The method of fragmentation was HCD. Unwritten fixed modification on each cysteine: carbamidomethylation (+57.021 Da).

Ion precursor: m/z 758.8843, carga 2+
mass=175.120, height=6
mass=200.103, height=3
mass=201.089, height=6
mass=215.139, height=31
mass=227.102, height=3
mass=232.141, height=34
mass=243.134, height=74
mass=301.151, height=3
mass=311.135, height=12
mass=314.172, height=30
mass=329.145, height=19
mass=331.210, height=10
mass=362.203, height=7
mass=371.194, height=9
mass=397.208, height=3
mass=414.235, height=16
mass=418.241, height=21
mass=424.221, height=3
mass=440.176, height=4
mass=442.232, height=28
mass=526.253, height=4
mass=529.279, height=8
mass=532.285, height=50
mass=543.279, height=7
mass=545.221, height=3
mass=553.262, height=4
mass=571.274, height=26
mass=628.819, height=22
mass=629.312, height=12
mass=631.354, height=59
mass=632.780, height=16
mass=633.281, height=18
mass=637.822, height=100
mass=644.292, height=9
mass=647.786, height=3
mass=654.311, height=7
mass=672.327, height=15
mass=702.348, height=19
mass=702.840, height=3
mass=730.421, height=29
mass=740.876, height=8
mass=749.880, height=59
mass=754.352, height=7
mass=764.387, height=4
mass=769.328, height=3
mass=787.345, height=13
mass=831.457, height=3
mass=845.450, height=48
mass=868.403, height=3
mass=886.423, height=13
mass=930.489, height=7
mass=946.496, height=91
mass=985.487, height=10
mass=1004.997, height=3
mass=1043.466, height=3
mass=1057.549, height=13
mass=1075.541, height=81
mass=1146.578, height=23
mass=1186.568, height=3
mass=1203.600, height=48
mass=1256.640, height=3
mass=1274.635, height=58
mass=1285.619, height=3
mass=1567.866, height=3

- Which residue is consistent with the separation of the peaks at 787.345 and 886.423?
  Measured gap 99.078 versus residue mass 99.068: a match to valine (V).

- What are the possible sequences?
  1. LEAGAETDVVNSVGR (confidence 0.99)

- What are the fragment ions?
  y13^2 637.822; y9 946.496; y10 1075.541; b2 243.134; parent-H2O^2 749.880; y6 631.354; y13 1274.635; y5 532.285; y8 845.450; y12 1203.600; y2 232.141; a2 215.139; b3 314.172; y7 730.421; b5 442.232; b6 571.274; y11 1146.578; y13-H2O^2 628.819; y4 418.241; internal-EAGA 329.145; y14^2 702.348; a5 414.235; b7 672.327; b9 886.423; b8 787.345; y13-NH3^2 629.312; y3 331.210; b10 985.487; b4 371.194; a6 543.279; b7-H2O 654.311; y1 175.120; internal-EA 201.089; b6-H2O 553.262; internal-VNS 301.151; b12 1186.568; internal-AGA 200.103; b13 1285.619; b9-H2O 868.403; b5-H2O 424.221